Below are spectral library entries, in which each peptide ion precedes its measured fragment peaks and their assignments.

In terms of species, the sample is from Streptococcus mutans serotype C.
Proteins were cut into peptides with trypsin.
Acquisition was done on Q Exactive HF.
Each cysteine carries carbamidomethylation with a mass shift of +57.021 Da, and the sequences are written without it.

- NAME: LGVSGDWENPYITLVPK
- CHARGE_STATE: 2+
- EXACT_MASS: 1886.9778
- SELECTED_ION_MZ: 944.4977
* 244.165[100%] <y2>
* 1148.569[69%]
* 920.458[57%]
* 1261.646[45%]
* 1035.488[42%]
* 930.568[38%] <y8>
* 1389.720[32%]
* 136.076[27%] <imm(Y)>
* 557.366[21%] <y5>
* 216.995[20%]
* 393.140[18%]
* 958.417[18%] <b9>
* 1044.598[18%] <y9>
* 147.113[17%] <y1>
* 546.263[17%]
* 1145.566[17%]
* 230.077[16%]
* 1346.641[16%]
* 457.243[16%]
* 687.405[16%] <internal PYITLV>
* 343.235[15%] <y3>
* 355.162[15%]
* 1372.669[15%]
* 159.092[15%] <imm(W)>
* 1347.622[15%]
* 302.099[14%]
* 1488.774[14%]
* 383.155[14%]
* 997.505[13%]
* 226.155[13%] <y2-H2O>
* 1494.704[13%]
* 1173.631[12%] <y10>
* 401.166[12%]
* 203.118[12%]
* 374.207[12%] <internal PYI>
* 792.398[12%]
* 251.122[12%]
* 171.113[11%] <b2>
* 588.341[11%] <internal PYITL>
* 1359.707[11%] <y11>
* 373.171[11%]
* 284.086[9%]
* 1618.816[7%] <y14>
* 1260.607[7%]
* 270.182[6%] <b3>
* 217.020[6%]
* 1144.579[6%]
* 529.253[6%] <b6>
* 570.333[6%]
* 645.334[6%]
* 844.383[6%] <b8>
* 244.134[6%]
* 228.134[6%]
* 187.107[6%]
* 475.253[5%] <internal PYIT>
* 261.123[5%]
* 197.128[5%]
* 215.139[5%]
* 446.168[5%] <internal SGDW>
* 1259.582[5%]
* 628.290[5%]
* 702.362[5%]
* 910.465[5%]
* 801.447[5%]
Probability: 0.99

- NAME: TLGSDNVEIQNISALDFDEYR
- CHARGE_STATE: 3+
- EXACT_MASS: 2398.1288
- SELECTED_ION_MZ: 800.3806
* 1115.498[100%] <y9>
* 844.346[43%] <y6>
* 187.144[42%] <a2>
* 729.319[36%] <y5>
* 1028.470[36%] <y8>
* 957.430[36%] <y7>
* 467.223[22%] <y3>
* 338.181[20%] <y2>
* 816.373[18%] <b8>
* 215.138[15%] <b2>
* 303.686[14%]
* 670.301[13%] <b7-NH3>
* 1342.626[12%] <y11>
* 687.329[12%] <b7>
* 798.360[11%] <b8-H2O>
* 175.118[11%] <y1>
* 1071.515[10%]
* 1184.621[9%]
* 1057.511[9%] <b10>
* 1097.494[9%] <y9-H2O>
* 890.419[9%]
* 929.447[8%] <b9>
* 1228.583[8%] <y10>
* 582.248[8%] <y4>
* 243.109[8%] <internal QN>
* 1171.557[7%] <b11>
* 242.150[7%] <internal IQ>
* 972.462[7%]
* 911.443[7%] <b9-H2O>
* 669.320[7%] <b7-H2O>
* 473.201[6%]
* 912.430[6%] <b9-NH3>
* 973.452[6%]
* 200.139[6%] <internal NI-CO>
* 652.294[6%]
* 356.193[6%] <internal IQN>
* 258.144[5%] <internal LGS>
* 228.133[4%] <internal NI>
* 226.081[3%]
* 1172.542[3%]
* 873.395[3%]
* 183.113[3%] <internal IS-H2O>
* 1154.540[3%] <b11-NH3>
* 1070.510[3%]
* 781.345[3%]
* 321.153[3%] <y2-NH3>
* 229.117[3%] <internal VE>
* 588.258[3%] <b6>
* 570.252[3%] <b6-H2O>
* 201.124[3%] <internal IS>
* 872.409[3%]
* 297.155[2%]
* 1040.504[2%]
* 225.098[2%]
* 788.367[2%]
* 553.224[2%]
* 715.328[2%]
* 698.294[2%]
* 771.360[2%]
* 602.239[2%]
* 571.242[2%]
* 235.108[2%]
* 569.260[2%]
* 272.159[2%] <b3>
Probability: 0.99